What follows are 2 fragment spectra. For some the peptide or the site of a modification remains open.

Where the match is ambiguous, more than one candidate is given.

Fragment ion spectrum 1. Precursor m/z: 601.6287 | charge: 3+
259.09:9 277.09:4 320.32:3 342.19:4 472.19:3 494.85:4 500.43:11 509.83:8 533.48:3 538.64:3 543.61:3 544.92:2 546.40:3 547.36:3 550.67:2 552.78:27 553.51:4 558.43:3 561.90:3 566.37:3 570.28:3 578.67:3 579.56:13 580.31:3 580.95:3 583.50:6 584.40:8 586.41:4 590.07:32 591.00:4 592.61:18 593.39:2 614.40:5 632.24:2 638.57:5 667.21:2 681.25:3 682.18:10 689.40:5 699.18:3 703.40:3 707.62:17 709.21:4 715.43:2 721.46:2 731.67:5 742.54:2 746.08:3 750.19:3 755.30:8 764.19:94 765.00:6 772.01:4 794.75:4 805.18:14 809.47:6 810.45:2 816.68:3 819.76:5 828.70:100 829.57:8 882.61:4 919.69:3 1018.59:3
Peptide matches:
1) [Carbamidomethyl]-KDKEGVFHTQWIEE, 65%
2) K[Carbamidomethyl]DKEGVFHTQWIEE, 15%
3) KDKEGVFH[Carbamidomethyl]TQWIEE, 5%
The peaks do not settle the modification site.
Protein's organism: Staphylococcus aureus
Fragment matches, assuming the first:
b13^2 828.70
b12^2 764.19
b13^3 552.78
b11^2 707.62
y6 805.18
y2-H2O 259.09
y13^2 809.47
y2 277.09

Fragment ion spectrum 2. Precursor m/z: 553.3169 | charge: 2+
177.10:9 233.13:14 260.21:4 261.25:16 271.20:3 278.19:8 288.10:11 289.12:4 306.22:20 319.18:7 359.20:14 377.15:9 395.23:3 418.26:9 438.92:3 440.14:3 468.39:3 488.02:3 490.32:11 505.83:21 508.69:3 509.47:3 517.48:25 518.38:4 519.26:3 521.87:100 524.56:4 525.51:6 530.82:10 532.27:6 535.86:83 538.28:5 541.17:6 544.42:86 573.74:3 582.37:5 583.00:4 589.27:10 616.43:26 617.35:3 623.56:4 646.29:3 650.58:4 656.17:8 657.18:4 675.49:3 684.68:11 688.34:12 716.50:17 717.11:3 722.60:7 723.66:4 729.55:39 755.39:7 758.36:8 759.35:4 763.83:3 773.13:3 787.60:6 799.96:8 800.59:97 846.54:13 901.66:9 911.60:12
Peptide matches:
1) [Carbamidomethyl]-FTALVVVGDK, 75%
Fragment matches:
y8 800.59
prec-H2O^2 544.42
y7 729.55
y6 616.43
y5 517.48
b2 306.22
b3-H2O 359.20
b6 688.34
b4 490.32
b2-H2O 288.10
b5 589.27
a1 177.10
y4 418.26
y9 901.66
b3 377.15
a2 278.19
y3 319.18
b7 787.60
y5 13C 518.38
y6 13C 617.35

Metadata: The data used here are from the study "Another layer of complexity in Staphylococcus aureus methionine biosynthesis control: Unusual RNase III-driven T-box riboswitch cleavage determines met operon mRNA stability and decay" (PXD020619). Sample from Staphylococcus aureus subsp. aureus str. Newman. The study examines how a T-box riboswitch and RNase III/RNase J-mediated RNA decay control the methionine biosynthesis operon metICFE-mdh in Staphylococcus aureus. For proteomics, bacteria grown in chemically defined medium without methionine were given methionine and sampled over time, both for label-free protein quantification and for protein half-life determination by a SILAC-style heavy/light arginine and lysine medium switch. Sample details: strain: Newman; material: cells; medium: chemically defined medium without methionine; treatment: methionine addition after methionine deprivation; dose: 10 mM methionine; time: 60 min after methionine addition; method: Orbitrap Elite, label-free. Proteins were digested with trypsin. Which fragmentation method? CID. Expect fragment mass errors of up to 0.5 m/z.